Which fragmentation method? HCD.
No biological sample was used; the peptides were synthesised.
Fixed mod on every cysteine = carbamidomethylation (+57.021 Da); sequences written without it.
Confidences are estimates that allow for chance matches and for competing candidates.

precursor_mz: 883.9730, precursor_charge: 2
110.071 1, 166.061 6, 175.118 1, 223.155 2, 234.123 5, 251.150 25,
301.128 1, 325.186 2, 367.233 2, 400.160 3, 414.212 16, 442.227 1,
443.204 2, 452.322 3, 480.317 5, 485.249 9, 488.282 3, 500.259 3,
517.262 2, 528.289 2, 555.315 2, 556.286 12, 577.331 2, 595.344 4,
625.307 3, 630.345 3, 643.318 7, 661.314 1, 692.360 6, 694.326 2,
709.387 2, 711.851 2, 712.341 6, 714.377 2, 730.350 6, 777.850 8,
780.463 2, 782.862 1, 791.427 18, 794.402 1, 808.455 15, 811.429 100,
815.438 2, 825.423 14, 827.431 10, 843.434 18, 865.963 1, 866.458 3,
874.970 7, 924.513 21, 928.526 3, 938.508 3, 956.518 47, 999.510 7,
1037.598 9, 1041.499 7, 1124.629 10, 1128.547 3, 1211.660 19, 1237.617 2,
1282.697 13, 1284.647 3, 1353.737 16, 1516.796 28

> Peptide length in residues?
The peptide is 16 residues long.

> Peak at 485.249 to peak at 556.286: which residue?
A residue mass of 71.037, that of alanine (A), matches the observed gap of 71.037.

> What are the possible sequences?
IHYAASSLIPPEAIER
Match confidence: almost certain

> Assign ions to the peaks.
110.071 [imm. H] | 175.118 [y1] | 223.155 [a2] | 251.150 [b2] | 301.128 [int HY] | 414.212 [b3] | 443.204 [int HYAA] | 485.249 [b4] | 488.282 [y4] | 528.289 [a5] | 556.286 [b5] | 625.307 [b6-H2O] | 643.318 [b6] | 712.341 [b7-H2O] | 714.377 [y6] | 730.350 [b7] | 794.402 [y7-NH3] | 811.429 [y7] | 815.438 [a8] | 825.423 [b8-H2O] | 827.431 [y15++] | 843.434 [b8] | 874.970 [precursor-H2O++] | 924.513 [y8] | 928.526 [a9] | 938.508 [b9-H2O] | 956.518 [b9] | 1037.598 [y9] | 1124.629 [y10] | 1211.660 [y11] | 1282.697 [y12] | 1353.737 [y13] | 1516.796 [y14]